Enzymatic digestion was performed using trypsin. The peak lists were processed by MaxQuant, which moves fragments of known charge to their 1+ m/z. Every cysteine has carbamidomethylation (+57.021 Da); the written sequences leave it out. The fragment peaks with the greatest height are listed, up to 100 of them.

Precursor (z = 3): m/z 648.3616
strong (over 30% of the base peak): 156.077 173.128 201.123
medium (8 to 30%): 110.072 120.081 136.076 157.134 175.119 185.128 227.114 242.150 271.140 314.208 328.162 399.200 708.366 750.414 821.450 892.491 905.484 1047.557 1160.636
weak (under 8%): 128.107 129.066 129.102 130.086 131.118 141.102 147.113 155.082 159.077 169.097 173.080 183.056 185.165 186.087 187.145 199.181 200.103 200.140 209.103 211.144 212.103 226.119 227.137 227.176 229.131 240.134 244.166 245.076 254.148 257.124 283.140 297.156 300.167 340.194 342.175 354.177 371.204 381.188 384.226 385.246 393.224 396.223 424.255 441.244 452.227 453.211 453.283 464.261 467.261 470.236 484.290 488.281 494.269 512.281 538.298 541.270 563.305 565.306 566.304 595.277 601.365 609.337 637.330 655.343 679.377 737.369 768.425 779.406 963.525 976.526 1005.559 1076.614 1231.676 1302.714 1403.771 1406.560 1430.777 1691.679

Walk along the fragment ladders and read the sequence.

The precursor ion at m/z 648.3616 carries charge 3+, so its neutral mass is 1942.063 Da.

y-ion ladder, read starting at the C-terminus, from H2O plus a proton (19.018):
y1 156.077: +137.059 = H
y2 227.114: +71.037 = A
y3 340.194: +113.080 = L/I
y4 453.283: +113.089 = L/I
y6 655.343: +202.060 = a mass that would fit A + M, or D + S
y7 768.425: +113.082 = L/I
y8 905.484: +137.059 = H
y9 976.526: +71.042 = A
y10 1047.557: +71.031 = A
y11 1160.636: +113.079 = L/I
y12 1231.676: +71.040 = A
y13 1302.714: +71.038 = A
y 1430.777: +128.063 = a mass that would fit Q, or A + G
Gap between the last y ion and the whole peptide (MH+): 512.29 = residues not identified by this step

b series (read from the N-terminus; start 1.007, a proton):
b2 201.123: +200.116 = a mass that would fit L/I + S, or T + V
b3 314.208: +113.085 = L/I
b4 385.246: +71.038 = A

Given the precursor mass, the b ion at 385.246 and the y ion at 1430.777 break bonds that are 128.05 apart: a mass that would fit Q, or A + G

From these steps alone: [200.116]LA[128.05][128.063]AALAAHL[202.060]LLAH. Each L may be isoleucine.

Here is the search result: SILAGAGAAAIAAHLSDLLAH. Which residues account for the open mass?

200.116 = SI (calculated 200.116)
128.05 = GA (calculated 128.059)
128.063 = GA (calculated 128.059)
202.060 = SD (calculated 202.059)
Its calculated mass is 1942.064 Da, and the precursor gives 1942.063.

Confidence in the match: 99%
Peak assignments: 156.077 y1 | 227.114 y2 | 340.194 y3 | 453.283 y4 | 655.343 y6 | 768.425 y7 | 905.484 y8 | 976.526 y9 | 1047.557 y10 | 1160.636 y11 | 1231.676 y12 | 1302.714 y13 | 1430.777 y15 | 201.123 b2 | 314.208 b3 | 385.246 b4 | 209.103 y2-H2O | 637.330 y6-H2O | 750.414 y7-H2O | 424.255 b5-H2O | 679.377 b16-H2O++ | 173.128 a2 | 129.066 int. AG | 157.134 int. LA-CO | 185.128 int. LA | 186.087 int. GAG | 199.181 int. IL-CO | 200.103 int. AGA | 227.176 int. IL | 242.150 int. LAG | 257.124 int. AGAG | 271.140 int. AGAA | 393.224 int. IAAH | 453.211 int. HLSD | 110.072 immonium H